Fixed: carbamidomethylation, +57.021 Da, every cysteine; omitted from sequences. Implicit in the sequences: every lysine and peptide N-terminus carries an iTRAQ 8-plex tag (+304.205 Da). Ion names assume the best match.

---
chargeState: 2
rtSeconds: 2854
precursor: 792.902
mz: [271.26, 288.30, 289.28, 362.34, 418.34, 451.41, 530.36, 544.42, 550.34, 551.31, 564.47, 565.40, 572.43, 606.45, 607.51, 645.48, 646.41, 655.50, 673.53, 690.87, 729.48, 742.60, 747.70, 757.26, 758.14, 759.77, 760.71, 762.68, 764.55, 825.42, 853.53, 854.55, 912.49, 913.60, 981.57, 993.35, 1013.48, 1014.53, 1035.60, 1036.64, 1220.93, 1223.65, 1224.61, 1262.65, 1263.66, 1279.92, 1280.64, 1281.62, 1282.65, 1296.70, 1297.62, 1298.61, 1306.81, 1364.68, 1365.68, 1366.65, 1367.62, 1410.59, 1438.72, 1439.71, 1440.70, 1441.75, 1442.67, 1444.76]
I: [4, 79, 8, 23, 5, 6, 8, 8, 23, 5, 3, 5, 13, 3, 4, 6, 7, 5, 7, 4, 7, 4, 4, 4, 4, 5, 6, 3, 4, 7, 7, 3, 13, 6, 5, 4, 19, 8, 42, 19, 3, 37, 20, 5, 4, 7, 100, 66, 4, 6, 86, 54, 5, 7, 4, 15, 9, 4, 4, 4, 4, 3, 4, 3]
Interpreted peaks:
y2 +LR	288.30
y4 +FD	550.34
y6 +CD	825.42
y7 +S	912.49
y8 +T	1013.48
y10 +PI	1223.65
b1 +G	362.34
b3 +PI	572.43
b4 +T	673.53
b7 +SCD	1035.60
b9 +FD	1297.62
y2-NH3	271.26
b4-H2O	655.50
b5-H2O	742.60
a3	544.42
a4	645.48
y4+i	551.31
y7+i	913.60
y8+i	1014.53
b7+i	1036.64
y10+i	1224.61
b9+i	1298.61
What it could be:
  GPITSCDFDLR - firm
Modified residues: only the fixed ones
Elemental formula: C61[13C]7H109N18[15N]O22S
Calculated monoisotopic mass: 1583.7920 Da
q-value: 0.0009
Measured neutral mass: 1583.789 Da

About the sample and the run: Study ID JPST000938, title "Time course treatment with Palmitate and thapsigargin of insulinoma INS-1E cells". Sampled organism(s): Rattus rattus. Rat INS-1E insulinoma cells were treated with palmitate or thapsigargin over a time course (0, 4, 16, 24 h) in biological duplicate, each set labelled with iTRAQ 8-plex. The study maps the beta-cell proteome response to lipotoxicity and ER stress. The sample: material: INS-1E insulinoma cells; strain: INS-1E. Protein cleavage by trypsin. Fragmentation: CID; instrument: LTQ Orbitrap Velos. Fragment tolerance: 0.5 m/z.